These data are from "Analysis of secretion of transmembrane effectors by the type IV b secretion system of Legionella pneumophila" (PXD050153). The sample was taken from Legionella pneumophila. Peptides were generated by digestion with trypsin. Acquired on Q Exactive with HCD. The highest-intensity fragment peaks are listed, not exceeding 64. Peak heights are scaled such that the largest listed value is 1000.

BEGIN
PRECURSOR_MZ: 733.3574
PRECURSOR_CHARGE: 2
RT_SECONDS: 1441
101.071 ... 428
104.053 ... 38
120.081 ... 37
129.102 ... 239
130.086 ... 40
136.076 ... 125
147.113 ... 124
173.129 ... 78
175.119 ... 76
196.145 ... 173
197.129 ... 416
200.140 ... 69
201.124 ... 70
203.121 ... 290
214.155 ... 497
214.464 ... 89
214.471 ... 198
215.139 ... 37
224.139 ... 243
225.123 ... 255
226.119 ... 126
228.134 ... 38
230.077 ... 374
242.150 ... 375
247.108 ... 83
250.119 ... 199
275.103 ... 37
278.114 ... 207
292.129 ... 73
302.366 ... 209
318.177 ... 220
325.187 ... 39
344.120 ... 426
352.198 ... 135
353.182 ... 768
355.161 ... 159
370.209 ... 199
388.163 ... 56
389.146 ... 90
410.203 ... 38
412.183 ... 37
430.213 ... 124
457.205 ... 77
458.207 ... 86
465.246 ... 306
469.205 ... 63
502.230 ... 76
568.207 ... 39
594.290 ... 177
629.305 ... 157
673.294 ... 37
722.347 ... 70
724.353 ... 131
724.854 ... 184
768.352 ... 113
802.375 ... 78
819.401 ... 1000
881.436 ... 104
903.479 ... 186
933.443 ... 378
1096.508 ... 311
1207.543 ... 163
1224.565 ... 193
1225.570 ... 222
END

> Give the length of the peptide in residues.
12 residues in total.

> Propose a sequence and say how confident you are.
- QLQYNPQEFGNK, probability 0.99

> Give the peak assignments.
{"147.113": "y1 +K", "318.177": "y3 +GN", "465.246": "y4 +F", "594.290": "y5 +E", "722.347": "y6 +Q", "819.401": "y7 +P", "410.203": "y7++", "933.443": "y8 +N", "1096.508": "y9 +Y", "1224.565": "y10 +Q", "242.150": "b2 +QL", "370.209": "b3 +Q", "129.102": "y1-H2O", "130.086": "y1-NH3", "802.375": "y7-NH3", "1207.543": "y10-NH3", "224.139": "b2-H2O", "225.123": "b2-NH3", "352.198": "b3-H2O", "353.182": "b3-NH3", "629.305": "b5-H2O", "101.071": "a1", "214.155": "a2", "724.353": "precursor-H2O++", "226.119": "int PQ", "250.119": "int YN-CO", "278.114": "int YN", "292.129": "int QY", "355.161": "int PQE", "469.205": "int NPQE", "502.230": "int PQEF", "673.294": "int PQEFGN", "120.081": "immonium F", "136.076": "immonium Y", "724.854": "precursor-H2O++ isotope", "1225.570": "y10 isotope"}

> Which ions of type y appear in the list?
y1, y3, y4, y5, y6, y7, y8, y9 and y10.